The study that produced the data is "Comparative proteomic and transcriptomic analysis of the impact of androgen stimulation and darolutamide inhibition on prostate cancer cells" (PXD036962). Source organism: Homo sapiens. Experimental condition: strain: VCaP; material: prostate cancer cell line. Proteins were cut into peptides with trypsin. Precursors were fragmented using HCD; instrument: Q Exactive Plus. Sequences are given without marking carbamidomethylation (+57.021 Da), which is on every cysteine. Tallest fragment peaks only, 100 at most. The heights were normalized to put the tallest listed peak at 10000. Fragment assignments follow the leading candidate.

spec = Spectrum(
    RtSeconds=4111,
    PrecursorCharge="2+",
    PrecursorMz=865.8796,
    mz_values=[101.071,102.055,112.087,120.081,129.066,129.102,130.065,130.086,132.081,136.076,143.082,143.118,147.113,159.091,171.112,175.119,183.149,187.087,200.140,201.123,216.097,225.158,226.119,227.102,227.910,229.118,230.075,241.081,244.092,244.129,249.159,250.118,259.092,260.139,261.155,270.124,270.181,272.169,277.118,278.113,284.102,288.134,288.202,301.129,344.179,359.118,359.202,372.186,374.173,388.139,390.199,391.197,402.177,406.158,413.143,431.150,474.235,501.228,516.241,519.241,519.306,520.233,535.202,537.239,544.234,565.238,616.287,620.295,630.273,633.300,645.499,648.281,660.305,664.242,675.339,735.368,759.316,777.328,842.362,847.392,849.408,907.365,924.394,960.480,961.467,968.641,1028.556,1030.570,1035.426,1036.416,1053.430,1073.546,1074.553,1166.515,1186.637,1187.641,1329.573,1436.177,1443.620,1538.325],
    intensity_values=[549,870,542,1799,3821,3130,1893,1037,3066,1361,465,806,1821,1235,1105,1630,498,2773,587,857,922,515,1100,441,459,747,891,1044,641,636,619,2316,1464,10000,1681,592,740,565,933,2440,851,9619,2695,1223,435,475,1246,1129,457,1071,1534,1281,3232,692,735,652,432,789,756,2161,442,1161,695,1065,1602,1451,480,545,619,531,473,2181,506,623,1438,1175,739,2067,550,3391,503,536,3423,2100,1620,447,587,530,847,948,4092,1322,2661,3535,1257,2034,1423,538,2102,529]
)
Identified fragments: 260.14 [a2], 288.13 [b2], 1053.43 [y8], 1166.52 [y9], 924.39 [y7], 402.18 [b3], 129.10 [y1-H2O], 278.11 [int. NY], 250.12 [int. NY-CO], 648.28 [y5], 519.24 [y4], 1443.62 [y11], 777.33 [y6], 147.11 [y1], 120.08 [imm(F)], 261.16 [y2], 390.20 [y3], 259.09 [int. EE], 565.24 [b4], 1329.57 [y10], 136.08 [imm(Y)], 391.20 [int. NYL], 159.09 [imm(W)], 301.13 [int. WN], 372.19 [y3-H2O], 241.08 [int. EE-H2O], 130.09 [y1-NH3], 1036.42 [y8-NH3], 277.12 [int. EF], 216.10 [int. EN-CO], 102.06 [imm(E)], 1035.43 [y8-H2O], 501.23 [y4-H2O], 759.32 [y6-H2O], 535.20 [int. EFEE], 406.16 [int. EFE], 244.09 [int. EN], 244.13 [y2-NH3], 630.27 [y5-H2O], 270.12 [b2-H2O], 907.37 [y7-NH3], 660.31 [b5-H2O]
ID: TWNYLEFEEEENK - very high
Modified residues: none; Formula: C78H107N17O28; Precursor mass error: -1.4 ppm; Matched intensity: 57%; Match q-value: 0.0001; Protein match: Glomulin (GLMN, Q92990); Residues: 268-280; Taxon: Homo sapiens; Observed mass: 1729.745 Da
Looks chimeric with: DNSNIILLGDSQGDLR [z=2] - 175.12 [y1], 230.08 [b2], 288.20 [y2], 431.15 [b4], 544.23 [b5], 675.34 [y6], 847.39 [y8], 1186.64 [y11]